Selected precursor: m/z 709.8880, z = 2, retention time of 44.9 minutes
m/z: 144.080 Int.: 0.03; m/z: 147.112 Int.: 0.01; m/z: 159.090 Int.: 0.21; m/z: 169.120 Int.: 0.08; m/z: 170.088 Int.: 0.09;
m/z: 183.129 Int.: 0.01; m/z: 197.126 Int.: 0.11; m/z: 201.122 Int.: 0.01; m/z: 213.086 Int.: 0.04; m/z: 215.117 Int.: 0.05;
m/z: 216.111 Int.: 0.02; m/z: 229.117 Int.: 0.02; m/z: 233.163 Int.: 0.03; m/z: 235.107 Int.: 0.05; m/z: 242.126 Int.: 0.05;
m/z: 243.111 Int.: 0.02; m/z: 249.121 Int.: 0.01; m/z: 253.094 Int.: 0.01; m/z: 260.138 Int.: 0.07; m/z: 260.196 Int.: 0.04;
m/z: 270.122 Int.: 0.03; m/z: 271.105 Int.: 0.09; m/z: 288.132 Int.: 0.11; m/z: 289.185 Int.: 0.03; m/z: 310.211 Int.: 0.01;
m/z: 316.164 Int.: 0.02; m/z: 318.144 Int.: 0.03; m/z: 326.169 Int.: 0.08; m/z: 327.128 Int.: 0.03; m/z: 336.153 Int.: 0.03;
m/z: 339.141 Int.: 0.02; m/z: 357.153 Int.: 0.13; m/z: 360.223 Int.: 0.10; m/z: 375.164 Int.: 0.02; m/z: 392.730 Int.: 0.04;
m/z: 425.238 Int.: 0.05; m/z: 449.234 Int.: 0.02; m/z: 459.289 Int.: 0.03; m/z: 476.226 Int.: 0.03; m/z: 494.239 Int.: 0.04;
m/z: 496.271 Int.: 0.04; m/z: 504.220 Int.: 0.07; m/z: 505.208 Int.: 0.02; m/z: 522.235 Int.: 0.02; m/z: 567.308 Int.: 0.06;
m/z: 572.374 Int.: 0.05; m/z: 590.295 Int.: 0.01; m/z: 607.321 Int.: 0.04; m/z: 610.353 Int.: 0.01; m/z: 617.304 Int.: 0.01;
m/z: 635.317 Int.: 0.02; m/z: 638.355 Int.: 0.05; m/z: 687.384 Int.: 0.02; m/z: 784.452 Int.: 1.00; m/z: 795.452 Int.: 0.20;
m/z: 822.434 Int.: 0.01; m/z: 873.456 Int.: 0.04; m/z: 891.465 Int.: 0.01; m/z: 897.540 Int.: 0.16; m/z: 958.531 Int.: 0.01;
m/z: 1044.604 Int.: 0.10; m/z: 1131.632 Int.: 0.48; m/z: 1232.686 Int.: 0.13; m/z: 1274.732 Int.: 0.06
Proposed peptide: WTSFIPDLVAAAK
Chance of being right: 99%
Modified residues: none
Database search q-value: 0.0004
Organism: Arabidopsis thaliana
Residues the ladder does not order: P6-D7
Peak annotations: 147.112 = y1, 159.090 = imm. W, 201.122 = y2-NH3, 213.086 = int PD, 229.117 = int DL, 235.107 = int SF, 260.138 = a2, 270.122 = b2-H2O, 288.132 = b2, 289.185 = y3, 318.144 = int TSF-H2O, 326.169 = int IPD, 336.153 = int TSF, 357.153 = b3-H2O, 360.223 = y4, 375.164 = b3, 392.730 = y8++, 425.238 = int PDLV, 449.234 = int TSFI, 459.289 = y5, 494.239 = a4, 496.271 = int PDLVA, 504.220 = b4-H2O, 522.235 = b4, 567.308 = int PDLVAA, 572.374 = y6, 607.321 = a5, 617.304 = b5-H2O, 635.317 = b5, 784.452 = y8, 897.540 = y9, 1044.604 = y10, 1131.632 = y11, 1232.686 = y12

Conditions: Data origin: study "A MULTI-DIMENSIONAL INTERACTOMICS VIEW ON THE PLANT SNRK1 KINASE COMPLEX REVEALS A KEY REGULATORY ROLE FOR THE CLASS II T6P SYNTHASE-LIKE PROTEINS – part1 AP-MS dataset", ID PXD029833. Material from Arabidopsis thaliana was analysed. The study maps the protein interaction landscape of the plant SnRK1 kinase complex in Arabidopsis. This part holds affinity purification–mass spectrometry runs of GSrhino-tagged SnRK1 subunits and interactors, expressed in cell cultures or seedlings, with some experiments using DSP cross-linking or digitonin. The protein sample was treated with trypsin for digestion.